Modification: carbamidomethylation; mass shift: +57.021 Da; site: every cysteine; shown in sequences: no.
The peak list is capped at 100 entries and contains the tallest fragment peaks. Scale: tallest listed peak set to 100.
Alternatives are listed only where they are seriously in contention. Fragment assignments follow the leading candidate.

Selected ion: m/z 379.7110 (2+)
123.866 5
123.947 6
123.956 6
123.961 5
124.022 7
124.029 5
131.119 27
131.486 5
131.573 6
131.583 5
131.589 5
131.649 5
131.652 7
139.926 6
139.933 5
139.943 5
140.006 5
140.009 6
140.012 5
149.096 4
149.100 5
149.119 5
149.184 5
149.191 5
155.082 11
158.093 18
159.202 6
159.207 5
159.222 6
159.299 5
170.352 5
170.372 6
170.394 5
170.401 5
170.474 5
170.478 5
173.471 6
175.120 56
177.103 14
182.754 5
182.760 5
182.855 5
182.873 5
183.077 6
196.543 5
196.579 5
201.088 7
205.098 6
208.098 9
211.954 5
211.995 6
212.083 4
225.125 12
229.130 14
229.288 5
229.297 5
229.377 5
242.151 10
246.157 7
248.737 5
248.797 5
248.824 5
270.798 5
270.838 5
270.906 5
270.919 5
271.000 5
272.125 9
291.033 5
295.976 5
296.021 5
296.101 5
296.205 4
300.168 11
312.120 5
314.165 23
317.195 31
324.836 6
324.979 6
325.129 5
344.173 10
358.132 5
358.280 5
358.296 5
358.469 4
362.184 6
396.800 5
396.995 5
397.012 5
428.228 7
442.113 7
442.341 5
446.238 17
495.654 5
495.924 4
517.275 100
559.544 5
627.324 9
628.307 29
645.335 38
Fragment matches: y1 +R (175.120), y2 +A (246.157), y3 +A (317.195), y4 +E (446.238), y5 +A (517.275), y6 +Q (645.335), b2 +IQ (242.151), y1-NH3 (158.093), y2-NH3 (229.130), y3-NH3 (300.168), y4-H2O (428.228), y6-H2O (627.324), y6-NH3 (628.307), y6-H2O(2+) (314.165), b2-NH3 (225.125), internal AE-H2O (183.077), internal AE (201.088), internal AEA (272.125)
Match: IQAEAAR (confidence 99%)
Formula: C31H55N11O11
Mass error: -1.1 ppm
Share of listed intensity explained: 46%
Backbone bonds with an ion: 6 of 6
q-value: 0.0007
Organism: Kuenenia stuttgartiensis
Precursor neutral mass: 757.407 Da
Residues whose order the peaks leave open: none

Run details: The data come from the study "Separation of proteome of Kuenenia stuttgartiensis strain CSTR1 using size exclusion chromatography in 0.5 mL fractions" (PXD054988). The biological source of the sample is Candidatus Kuenenia stuttgartensis. Recorded for this sample: run type: fraction series; strain: CSTR1; material: cell extract; extract: size exclusion fraction F4 (0.5 mL); fraction: F4. The sample was digested using trypsin. Instrument: Orbitrap Fusion; fragmentation: HCD.